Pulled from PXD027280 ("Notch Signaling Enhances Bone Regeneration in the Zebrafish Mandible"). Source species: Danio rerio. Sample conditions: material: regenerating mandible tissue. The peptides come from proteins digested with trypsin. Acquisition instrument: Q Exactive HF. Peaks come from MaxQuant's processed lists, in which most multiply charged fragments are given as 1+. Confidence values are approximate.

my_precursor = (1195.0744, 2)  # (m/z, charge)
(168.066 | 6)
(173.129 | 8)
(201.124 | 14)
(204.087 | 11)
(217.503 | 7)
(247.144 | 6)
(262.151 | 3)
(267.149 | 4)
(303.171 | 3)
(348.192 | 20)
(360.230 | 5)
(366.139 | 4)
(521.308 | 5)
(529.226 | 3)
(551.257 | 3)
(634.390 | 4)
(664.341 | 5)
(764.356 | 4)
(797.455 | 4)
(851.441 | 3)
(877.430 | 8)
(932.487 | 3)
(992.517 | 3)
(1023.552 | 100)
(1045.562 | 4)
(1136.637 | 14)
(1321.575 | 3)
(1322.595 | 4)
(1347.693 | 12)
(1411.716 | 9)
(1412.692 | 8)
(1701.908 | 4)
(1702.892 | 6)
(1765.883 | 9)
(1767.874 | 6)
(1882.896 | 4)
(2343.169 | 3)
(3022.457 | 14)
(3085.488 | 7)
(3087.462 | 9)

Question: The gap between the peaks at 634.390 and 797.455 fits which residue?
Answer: A residue mass of 163.063, that of tyrosine (Y), matches the observed gap of 163.065.

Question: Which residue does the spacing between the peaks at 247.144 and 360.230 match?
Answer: Gap: 113.086 | Match: leucine or isoleucine (L/I) | Residue mass: 113.084

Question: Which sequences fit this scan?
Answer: VFIM(+15.99)DNC(+57.02)DELIPEYLNFIK
Match confidence: 99%
Not ruled out: n/a

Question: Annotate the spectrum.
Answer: 1023.552 = y8 | 1136.637 = y9 | 247.144 = b2 | 1767.874 = y14 | 360.230 = b3 | 521.308 = y4 | 634.390 = y5 | 1882.896 = y15 | 797.455 = y6

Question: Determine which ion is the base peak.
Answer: m/z 1023.552 is identified as y8, representing the last 8 residues (PEYLNFIK), charge 1+.

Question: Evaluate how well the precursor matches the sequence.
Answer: Error -1.6 ppm vs. calculated m/z 1195.0764.

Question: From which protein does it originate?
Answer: Heat shock protein 90, alpha (cytosolic), class A member 1, Tandem duplicate 2 (hsp90aa1.2, Q5RG12), residues 370 to 388.

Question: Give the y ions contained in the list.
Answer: y4, y5, y6, y8, y9, y14 and y15.